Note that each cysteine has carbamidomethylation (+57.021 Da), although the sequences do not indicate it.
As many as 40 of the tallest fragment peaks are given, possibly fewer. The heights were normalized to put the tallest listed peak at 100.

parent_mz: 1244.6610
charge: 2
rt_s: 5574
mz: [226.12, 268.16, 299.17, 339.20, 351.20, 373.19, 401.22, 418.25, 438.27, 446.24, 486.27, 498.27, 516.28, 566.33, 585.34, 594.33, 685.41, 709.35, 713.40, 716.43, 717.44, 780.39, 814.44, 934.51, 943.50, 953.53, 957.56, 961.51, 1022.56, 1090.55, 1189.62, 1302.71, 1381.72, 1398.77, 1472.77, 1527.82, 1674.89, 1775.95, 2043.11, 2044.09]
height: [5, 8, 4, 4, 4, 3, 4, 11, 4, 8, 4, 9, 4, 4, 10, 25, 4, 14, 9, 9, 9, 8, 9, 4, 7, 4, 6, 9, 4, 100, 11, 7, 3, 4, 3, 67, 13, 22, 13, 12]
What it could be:
#1 GLGAFPAVTFPGALVPGGVADAAAAYK: 90%
Calculated mass: 2487.3162 Da | Error: -3.5 ppm | Intensity explained: 80% | Bond coverage: 11 of 26 | From protein: Elastin (ELN, P15502) | Location: 78-104 | Neutral mass: 2487.307 Da | Residues whose order the peaks leave open: G1-A4, P6-V8, P11-A13, P16-V19, A22-K27
Assigned peaks: internal-PGA 226.12; internal-PAV 268.16; b4 299.17; internal-PGAL 339.20; internal-GAFP 373.19; a5 418.25; internal-PGALV 438.27; b5 446.24; internal-PAVTF 516.28; y6 594.33; a8 685.41; y7 709.35; b8 713.40; y8 780.39; b9 814.44; b10-H2O 943.50; b10 961.51; y12 1090.55; y13 1189.62; y14 1302.71; b15 1398.77; y17 1527.82; y18 1674.89; y19 1775.95; y22 2043.11

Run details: The biological source of the sample is Homo sapiens. Sample conditions: material: lung tissue; clinical group: adjacent non-malignant lung tissue; method: nanoLC-MS/MS, Q Exactive Plus, data-dependent, label-free. Dissociation method: HCD.